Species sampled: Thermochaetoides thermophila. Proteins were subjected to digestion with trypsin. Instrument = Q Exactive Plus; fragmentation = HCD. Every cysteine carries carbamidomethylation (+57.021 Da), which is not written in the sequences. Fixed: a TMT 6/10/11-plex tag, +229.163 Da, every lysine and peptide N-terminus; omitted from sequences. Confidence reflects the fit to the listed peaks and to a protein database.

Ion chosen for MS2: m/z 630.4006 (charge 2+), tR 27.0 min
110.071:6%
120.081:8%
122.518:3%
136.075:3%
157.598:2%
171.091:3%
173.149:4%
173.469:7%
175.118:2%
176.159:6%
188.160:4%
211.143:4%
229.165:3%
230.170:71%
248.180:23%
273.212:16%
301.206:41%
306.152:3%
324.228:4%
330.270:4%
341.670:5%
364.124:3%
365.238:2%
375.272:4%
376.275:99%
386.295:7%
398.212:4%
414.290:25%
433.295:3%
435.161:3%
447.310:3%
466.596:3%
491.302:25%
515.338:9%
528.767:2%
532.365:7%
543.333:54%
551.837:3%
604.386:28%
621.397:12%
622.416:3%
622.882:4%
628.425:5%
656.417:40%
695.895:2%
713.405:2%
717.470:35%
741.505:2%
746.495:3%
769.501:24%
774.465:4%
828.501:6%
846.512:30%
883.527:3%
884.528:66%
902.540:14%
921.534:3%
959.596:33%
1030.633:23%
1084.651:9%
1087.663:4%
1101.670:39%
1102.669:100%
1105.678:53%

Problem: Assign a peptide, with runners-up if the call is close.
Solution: ALELLDK
P(correct): 0.99

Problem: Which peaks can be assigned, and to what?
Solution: y1 376.275, y2 491.302, y3 604.386, y4 717.470, y5 846.512, y6 959.596, b1 301.206, b2 414.290, b3 543.333, b4 656.417, b5 769.501, b6 884.528, y5-H2O 828.501, a1 273.212, a2 386.295, a3 515.338, a4 628.425, a5 741.505, parent-H2O++ 621.397, whole tag 230.170

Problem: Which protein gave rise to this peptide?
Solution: NADP-dependent oxidoreductase domain-containing protein (CTHT_0073980, G0SI00, Chaetomium thermophilum), residues 320 to 326.

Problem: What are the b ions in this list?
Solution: b1, b2, b3, b4, b5 and b6.

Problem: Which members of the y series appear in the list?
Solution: y1, y2, y3, y4, y5 and y6.